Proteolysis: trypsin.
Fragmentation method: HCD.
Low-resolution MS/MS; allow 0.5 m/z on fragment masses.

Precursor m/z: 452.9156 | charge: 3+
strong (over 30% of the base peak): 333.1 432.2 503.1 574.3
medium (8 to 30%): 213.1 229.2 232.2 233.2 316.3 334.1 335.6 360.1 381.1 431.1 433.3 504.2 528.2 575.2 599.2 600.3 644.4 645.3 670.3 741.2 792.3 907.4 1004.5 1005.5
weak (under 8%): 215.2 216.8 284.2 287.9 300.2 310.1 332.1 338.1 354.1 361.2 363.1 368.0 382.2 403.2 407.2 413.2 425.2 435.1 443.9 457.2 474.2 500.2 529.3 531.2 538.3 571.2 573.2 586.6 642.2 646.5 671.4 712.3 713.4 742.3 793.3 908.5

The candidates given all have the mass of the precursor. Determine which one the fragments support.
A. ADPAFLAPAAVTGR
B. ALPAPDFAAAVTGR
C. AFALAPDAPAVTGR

Candidate B, ALPAPDFAAAVTGR.

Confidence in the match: secure, 99%
Annotated peaks: y2 at 232.2, y3 at 333.1, y4 at 432.2, y4 13C at 433.3, y10^2+ or y5 at 503.1, y11^2+ at 538.3, y6 at 574.3, y6 13C at 575.2, y7 at 645.3, b7 at 712.3, y8 at 792.3, y8 13C at 793.3, y9 at 907.4, y9 13C at 908.5, y10 at 1004.5, y10 13C at 1005.5